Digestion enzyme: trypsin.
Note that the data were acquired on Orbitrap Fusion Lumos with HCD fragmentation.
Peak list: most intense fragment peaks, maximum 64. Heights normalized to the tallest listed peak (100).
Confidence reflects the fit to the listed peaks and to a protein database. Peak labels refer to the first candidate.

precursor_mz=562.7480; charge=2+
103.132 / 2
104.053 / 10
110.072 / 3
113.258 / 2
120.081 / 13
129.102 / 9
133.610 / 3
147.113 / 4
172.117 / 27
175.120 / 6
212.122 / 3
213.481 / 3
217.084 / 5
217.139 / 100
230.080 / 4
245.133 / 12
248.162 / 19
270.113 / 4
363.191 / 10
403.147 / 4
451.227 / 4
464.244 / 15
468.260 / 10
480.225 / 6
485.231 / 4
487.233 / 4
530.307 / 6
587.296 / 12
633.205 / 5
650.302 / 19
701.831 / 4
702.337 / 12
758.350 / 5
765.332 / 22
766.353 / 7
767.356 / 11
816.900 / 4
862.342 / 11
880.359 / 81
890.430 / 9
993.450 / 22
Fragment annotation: 147.113: y1 +K | 248.162: y2 +T | 363.191: y3 +D | 464.244: y4 +T | 650.302: y6 +GE | 765.332: y7 +D | 880.359: y8 +D | 993.450: y9 +I | 245.133: b2 +MI | 129.102: y1-H2O | 862.342: y8-H2O | 217.139: a2 | 217.084: int. TD | 403.147: int. DGET | 104.053: M immonium
Peptide: MIDDGETDTK
ID confidence: 99%
Mods: none
Molecular formula: C44H73N11O21S
Calculated mass: 1123.4703 Da
Error: +9.9 ppm
Neutral mass: 1123.481 Da